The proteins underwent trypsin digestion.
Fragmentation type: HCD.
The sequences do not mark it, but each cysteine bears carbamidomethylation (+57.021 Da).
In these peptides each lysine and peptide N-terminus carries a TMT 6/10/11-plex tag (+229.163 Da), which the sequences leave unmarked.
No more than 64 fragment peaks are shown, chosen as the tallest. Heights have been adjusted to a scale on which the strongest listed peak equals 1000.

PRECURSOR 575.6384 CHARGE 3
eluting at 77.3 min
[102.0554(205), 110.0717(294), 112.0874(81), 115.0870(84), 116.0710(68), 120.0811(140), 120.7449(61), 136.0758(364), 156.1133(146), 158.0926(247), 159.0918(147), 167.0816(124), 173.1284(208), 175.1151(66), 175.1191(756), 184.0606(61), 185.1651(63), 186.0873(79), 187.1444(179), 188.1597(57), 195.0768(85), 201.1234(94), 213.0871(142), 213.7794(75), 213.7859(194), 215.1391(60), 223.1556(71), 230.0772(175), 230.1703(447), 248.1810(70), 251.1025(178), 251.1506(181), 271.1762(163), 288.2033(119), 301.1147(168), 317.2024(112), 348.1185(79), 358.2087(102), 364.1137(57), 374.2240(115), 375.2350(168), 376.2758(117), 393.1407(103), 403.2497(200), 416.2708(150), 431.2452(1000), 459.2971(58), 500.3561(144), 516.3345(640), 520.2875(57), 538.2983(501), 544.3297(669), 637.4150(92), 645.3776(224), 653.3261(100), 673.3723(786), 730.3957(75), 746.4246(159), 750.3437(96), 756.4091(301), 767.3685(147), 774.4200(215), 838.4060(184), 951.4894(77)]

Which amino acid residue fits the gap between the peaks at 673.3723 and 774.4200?
The separation is 101.0477, consistent with threonine (T) at residue mass 101.0477.

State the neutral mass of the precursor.
Multiplying (m/z − 1.00728) by 3 gives a neutral mass of 1723.893 Da.

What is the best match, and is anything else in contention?
SGGIETLANDYSLR, very high

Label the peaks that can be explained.
immonium E = 102.0554 | immonium R-17 = 112.0874 | immonium Y = 136.0758 | y1-17 = 158.0926 | int. SL-28 = 173.1284 | y1 = 175.1191 | int. AN = 186.0873 | int. TL-28 = 187.1444 | int. SL = 201.1234 | int. TL = 215.1391 | int. ND = 230.0772 | intact tag = 230.1703 | int. YS = 251.1025 | y2-17 = 271.1762 | y2 = 288.2033 | int. AND = 301.1147 | b1 = 317.2024 | y3-17 = 358.2087 | b2 = 374.2240 | y3 = 375.2350 | int. NDY = 393.1407 | a3 = 403.2497 | b3 = 431.2452 | a4 = 516.3345 | y4-18 = 520.2875 | y4 = 538.2983 | b4 = 544.3297 | a5 = 645.3776 | y5 = 653.3261 | b5 = 673.3723 | a6 = 746.4246 | y6-17 = 750.3437 | b6-18 = 756.4091 | y6 = 767.3685 | b6 = 774.4200 | y7 = 838.4060 | y8 = 951.4894